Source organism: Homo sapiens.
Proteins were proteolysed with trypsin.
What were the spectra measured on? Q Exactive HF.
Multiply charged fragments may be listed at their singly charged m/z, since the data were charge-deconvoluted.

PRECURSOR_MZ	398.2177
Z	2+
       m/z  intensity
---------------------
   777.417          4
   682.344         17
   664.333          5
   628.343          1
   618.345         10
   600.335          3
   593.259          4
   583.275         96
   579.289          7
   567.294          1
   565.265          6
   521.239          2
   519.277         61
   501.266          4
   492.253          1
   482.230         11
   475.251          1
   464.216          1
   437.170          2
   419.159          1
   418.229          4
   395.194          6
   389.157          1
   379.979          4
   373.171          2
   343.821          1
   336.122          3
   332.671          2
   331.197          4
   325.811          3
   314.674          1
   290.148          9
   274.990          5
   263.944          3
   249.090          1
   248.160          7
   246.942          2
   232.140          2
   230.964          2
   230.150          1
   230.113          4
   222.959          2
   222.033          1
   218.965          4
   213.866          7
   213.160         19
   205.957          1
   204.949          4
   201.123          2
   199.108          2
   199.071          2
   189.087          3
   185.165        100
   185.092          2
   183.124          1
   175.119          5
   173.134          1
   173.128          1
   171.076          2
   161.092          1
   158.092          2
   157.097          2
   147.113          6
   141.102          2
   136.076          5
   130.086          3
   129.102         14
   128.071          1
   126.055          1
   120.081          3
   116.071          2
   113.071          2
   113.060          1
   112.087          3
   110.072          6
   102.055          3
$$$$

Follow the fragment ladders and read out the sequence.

The precursor at m/z 398.2177, charge 2+, has a neutral mass of 794.421 Da.

The y ladder begins at 19.018 (water plus a proton) and is read from the C-terminus:
y1 147.113: +128.095 = K
y2 248.160: +101.047 = T
y3 395.194: +147.034 = M(+15.99)
y4 482.230: +87.036 = S
y5 583.275: +101.045 = T
y6 682.344: +99.069 = V
Last y ion to whole peptide (MH+): 113.08 = L/I

The matched peptide reads LVTSM[+15.9949]TK and has a calculated mass of 794.421 Da. Caveat: nothing in these steps tells L from I.

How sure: secure
Matched peaks:
185.165: a2
583.275: y5
519.277: y5-CH4SO
213.160: b2
682.344: y6
129.102: y1-H2O
482.230: y4
618.345: y6-CH4SO
248.160: y2
565.265: y5-H2O
147.113: y1
395.194: y3
664.333: y6-H2O
418.229: y4-CH4SO
331.197: y3-CH4SO
189.087: int. TS
130.086: y1-NH3
336.122: int. TSM[+15.9949]
171.076: int. TS-H2O
332.671: y6-H2O^2
437.170: int. TSM[+15.9949]T
201.123: int. VT
230.150: y2-H2O
161.092: int. TS-CO
464.216: y4-H2O
173.128: int. VT-CO
249.090: int. M[+15.9949]T